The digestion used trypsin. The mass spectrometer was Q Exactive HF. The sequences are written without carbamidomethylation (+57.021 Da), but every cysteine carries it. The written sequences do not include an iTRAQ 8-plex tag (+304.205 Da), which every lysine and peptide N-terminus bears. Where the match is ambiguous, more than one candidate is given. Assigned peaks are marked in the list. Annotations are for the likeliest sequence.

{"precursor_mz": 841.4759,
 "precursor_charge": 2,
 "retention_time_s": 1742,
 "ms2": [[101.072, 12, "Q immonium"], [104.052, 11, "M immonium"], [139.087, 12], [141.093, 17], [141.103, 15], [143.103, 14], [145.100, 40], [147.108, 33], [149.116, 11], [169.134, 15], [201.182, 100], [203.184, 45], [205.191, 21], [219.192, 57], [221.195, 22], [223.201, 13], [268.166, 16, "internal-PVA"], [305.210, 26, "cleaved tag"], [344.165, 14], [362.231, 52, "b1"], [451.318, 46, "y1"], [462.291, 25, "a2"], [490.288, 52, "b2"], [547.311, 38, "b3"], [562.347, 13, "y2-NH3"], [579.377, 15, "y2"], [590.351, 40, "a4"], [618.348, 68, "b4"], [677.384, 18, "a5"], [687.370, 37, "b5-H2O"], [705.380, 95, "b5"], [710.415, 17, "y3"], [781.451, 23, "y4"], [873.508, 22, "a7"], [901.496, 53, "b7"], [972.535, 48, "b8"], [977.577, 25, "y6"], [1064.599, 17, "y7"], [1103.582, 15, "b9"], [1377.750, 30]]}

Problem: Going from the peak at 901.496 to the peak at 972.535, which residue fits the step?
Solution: Difference 71.039, in line with alanine (A) (residue mass 71.037).

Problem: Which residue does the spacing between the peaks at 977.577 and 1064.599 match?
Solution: Delta = 87.022; match: serine (S) (residue mass 87.032).

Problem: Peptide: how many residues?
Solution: Its length is 11 residues.

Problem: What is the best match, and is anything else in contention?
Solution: GQGASPVAMQK
How sure: 0.99

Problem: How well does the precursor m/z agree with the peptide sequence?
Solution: The m/z should be 841.4794 in theory, so the error is -4.2 ppm.

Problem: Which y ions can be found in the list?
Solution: y1, y2, y3, y4, y6 and y7.

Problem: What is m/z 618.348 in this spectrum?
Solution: m/z 618.348 = b4; the first 4 residues (GQGA), charge 1+.